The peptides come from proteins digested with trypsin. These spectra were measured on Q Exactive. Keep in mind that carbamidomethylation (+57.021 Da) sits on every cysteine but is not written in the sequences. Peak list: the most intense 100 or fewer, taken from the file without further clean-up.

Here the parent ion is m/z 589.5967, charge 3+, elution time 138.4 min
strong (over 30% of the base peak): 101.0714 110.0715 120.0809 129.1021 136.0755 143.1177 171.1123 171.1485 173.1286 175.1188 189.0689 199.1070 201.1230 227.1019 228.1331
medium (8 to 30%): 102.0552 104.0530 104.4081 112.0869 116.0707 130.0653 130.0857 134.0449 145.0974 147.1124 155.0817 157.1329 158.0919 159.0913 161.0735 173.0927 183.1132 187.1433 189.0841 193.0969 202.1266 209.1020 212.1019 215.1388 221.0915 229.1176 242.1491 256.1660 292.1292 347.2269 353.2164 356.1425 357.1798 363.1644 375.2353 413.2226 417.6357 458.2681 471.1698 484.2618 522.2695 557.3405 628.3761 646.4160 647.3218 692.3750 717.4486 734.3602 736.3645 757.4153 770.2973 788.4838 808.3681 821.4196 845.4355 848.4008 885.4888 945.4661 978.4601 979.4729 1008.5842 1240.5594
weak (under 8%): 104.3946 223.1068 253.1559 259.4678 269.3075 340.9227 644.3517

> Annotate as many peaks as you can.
{"175.1188": "y1", "413.2226": "y3", "484.2618": "y4", "647.3218": "y5", "734.3602": "y6", "848.4008": "y7", "189.0689": "b2", "158.0919": "y1-NH3", "161.0735": "a2", "356.1425": "PEE internal", "471.1698": "PEED internal", "102.0552": "Imm-E", "104.0530": "Imm-M", "110.0715": "Imm-H", "112.0869": "Imm-R-NH3", "120.0809": "Imm-F", "136.0755": "Imm-Y"}

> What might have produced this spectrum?
MGLPEEDFNSYATHR
Probability: 0.99